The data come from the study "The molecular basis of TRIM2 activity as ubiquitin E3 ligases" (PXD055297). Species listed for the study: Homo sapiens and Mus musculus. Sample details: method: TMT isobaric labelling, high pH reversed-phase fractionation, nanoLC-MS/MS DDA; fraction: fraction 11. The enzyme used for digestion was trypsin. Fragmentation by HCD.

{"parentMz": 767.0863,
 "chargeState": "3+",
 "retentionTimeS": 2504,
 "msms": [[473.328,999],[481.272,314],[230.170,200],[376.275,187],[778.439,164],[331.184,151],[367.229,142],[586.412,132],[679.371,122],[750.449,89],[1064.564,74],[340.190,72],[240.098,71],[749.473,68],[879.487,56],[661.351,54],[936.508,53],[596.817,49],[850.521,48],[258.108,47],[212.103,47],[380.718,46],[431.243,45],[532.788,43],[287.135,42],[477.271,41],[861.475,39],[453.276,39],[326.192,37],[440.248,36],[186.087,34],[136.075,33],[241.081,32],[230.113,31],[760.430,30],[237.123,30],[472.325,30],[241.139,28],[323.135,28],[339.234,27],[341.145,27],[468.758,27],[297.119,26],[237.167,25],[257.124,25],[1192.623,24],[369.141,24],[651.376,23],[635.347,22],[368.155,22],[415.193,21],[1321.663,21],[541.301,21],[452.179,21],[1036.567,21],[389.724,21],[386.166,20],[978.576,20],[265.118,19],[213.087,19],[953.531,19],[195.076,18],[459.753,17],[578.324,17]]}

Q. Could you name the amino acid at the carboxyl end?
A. K = lysine.

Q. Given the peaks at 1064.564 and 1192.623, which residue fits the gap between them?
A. The spacing comes out at 128.059. That corresponds to glutamine (Q), residue mass 128.059.

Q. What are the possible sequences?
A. (+229.16)-HNPTVTGQQEQTYLPK(+229.16)
Chance of being right: 0.99

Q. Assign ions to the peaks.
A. 473.328: y2; 481.272: b2; 230.170: intact tag; 376.275: y1; 778.439: b5; 331.184: b4-H2O++; 367.229: b1; 586.412: y3; 679.371: b4; 750.449: a5; 1064.564: b8; 340.190: b4++; 240.098: internal QE-H2O; 749.473: y4; 879.487: b6; 936.508: b7; 596.817: b9++; 850.521: y5; 258.108: internal QE; 212.103: internal NP; 380.718: b5-H2O++; 431.243: b6-H2O++; 532.788: b8++; 287.135: internal TGQ; 453.276: a2; 440.248: b6++; 186.087: internal GQ; 136.075: imm Y; 230.113: internal QT; 760.430: b5-H2O; 237.123: internal TY-CO; 241.139: b2++; 339.234: a1; 468.758: b7++; 237.167: y2++; 257.124: internal QQ; 1192.623: b9; 651.376: a4; 368.155: internal QQE-H2O; 415.193: internal TGQQ; 1321.663: b10; 1036.567: a8; 389.724: b5++; 386.166: internal QQE; 978.576: y6; 265.118: internal TY; 459.753: b7-H2O++; 578.324: b3